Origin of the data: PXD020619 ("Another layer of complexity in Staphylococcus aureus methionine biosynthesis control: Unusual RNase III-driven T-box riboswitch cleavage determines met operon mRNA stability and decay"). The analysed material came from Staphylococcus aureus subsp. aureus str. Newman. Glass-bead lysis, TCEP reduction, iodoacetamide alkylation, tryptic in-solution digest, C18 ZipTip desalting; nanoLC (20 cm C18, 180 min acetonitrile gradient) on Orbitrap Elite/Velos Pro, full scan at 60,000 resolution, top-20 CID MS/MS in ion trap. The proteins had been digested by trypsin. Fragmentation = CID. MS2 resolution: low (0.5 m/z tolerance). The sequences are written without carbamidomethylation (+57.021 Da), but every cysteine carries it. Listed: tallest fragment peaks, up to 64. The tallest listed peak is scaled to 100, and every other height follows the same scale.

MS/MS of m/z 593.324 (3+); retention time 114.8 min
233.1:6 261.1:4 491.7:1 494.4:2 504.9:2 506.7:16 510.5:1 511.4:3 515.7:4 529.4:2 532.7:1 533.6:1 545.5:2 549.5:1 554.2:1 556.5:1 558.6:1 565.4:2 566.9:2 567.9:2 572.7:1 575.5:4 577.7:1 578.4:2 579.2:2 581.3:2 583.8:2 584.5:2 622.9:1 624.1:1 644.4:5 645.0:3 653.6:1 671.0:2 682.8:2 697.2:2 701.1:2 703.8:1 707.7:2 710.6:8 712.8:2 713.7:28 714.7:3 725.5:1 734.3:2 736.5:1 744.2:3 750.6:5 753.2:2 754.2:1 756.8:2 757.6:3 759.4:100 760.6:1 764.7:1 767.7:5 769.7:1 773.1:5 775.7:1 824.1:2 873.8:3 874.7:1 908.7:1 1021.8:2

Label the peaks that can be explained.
{"644.4": "y6", "757.6": "y7 +I", "759.4": "y14^2", "506.7": "y14^3", "261.1": "b2 +FL", "750.6": "y14-H2O^2", "233.1": "a2"}

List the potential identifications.
FLPDK[+8.0142]AIDLIDEASSK[+8.0142]
Confidence: 99%

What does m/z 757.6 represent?
That's y7 at m/z 757.6, in other words the last 7 residues (IDEASSK), charge 1+.